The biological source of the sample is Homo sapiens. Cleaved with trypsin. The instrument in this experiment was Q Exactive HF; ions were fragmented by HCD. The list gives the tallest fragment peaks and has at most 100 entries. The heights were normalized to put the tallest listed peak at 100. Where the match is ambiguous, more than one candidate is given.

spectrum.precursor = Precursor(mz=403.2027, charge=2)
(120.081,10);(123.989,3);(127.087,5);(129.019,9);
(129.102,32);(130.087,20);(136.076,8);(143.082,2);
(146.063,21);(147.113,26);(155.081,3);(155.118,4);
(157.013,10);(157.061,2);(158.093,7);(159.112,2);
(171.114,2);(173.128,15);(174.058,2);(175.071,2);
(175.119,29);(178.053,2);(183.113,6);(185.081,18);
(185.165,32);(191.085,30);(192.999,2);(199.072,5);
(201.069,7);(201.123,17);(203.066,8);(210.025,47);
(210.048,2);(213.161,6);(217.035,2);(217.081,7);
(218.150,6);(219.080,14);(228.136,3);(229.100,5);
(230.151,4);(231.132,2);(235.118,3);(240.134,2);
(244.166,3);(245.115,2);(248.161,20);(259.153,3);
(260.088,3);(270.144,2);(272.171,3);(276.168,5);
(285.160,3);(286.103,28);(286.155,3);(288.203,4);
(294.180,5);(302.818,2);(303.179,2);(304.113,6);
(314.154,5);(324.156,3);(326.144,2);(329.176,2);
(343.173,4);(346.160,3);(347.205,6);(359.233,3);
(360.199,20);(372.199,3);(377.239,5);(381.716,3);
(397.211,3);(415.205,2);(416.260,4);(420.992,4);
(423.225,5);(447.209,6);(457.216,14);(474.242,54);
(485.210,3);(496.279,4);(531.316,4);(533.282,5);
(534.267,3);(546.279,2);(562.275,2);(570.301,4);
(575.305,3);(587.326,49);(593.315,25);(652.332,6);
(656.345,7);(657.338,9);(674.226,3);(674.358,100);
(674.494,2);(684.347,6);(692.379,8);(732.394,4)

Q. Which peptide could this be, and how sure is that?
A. MSLNGQR
Match confidence: confident, 99%

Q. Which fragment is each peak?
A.
y1	175.12
y2	303.18
y3	360.20
y4	474.24
y5	587.33
y6	674.36
b2	219.08
y1-NH3	158.09
y2-NH3	286.16
y3-NH3	343.17
y4-NH3	457.22
y5-NH3	570.30
y6-H2O	656.35
y6-NH3	657.34
b2-H2O	201.07
b3-H2O	314.15
a2	191.09

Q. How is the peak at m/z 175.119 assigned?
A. At m/z 175.119 the ion is y1, which denotes the last residue (R), charge 1+.

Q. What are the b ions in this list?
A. b2.

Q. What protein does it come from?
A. Insulin-like growth factor-binding protein 2 (IGFBP2, P18065), residues 274 to 280.

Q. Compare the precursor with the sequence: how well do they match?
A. Computed m/z 403.2029, giving -0.5 ppm error.